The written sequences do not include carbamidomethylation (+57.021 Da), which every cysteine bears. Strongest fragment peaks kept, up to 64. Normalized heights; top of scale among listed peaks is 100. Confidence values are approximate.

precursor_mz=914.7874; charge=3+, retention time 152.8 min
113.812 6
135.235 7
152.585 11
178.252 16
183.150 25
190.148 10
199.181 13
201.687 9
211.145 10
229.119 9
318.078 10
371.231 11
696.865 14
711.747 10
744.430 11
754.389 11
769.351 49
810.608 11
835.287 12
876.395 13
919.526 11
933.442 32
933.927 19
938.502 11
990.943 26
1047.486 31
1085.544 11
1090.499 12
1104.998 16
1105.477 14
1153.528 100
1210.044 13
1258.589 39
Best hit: IIPLPDLDNEDDLEAVYDEIRER
Confidence: 0.90
PTMs: none | Share of listed intensity explained: 58% | Backbone bonds with an ion: 10 of 22 | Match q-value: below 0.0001 | Protein's organism: Caenorhabditis elegans | Measured neutral mass: 2741.340 Da | Order not fixed by the main ion series: E10-D12, L13-R21, E22-R23
Matched peaks:
- 152.585: y2²⁺
- 183.150: internal IP-CO
- 199.181: a2
- 211.145: internal IP
- 229.119: internal DL
- 696.865: y11²⁺
- 876.395: y14²⁺
- 933.442: y15²⁺
- 990.943: y16²⁺
- 1047.486: y17²⁺
- 1104.998: y18²⁺
- 1153.528: y19²⁺
- 1210.044: y20²⁺
- 1258.589: y21²⁺

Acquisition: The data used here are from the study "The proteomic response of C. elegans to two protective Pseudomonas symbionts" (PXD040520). Species: Caenorhabditis elegans. Sample details: material: whole body; genotype: wild type; treatment: Escherichia coli OP50 (control); time: 12 h post L4 (young adult); medium: peptone-free medium plates. Protease for the digest: trypsin. The instrument was Orbitrap Fusion Lumos, and the fragmentation method was HCD.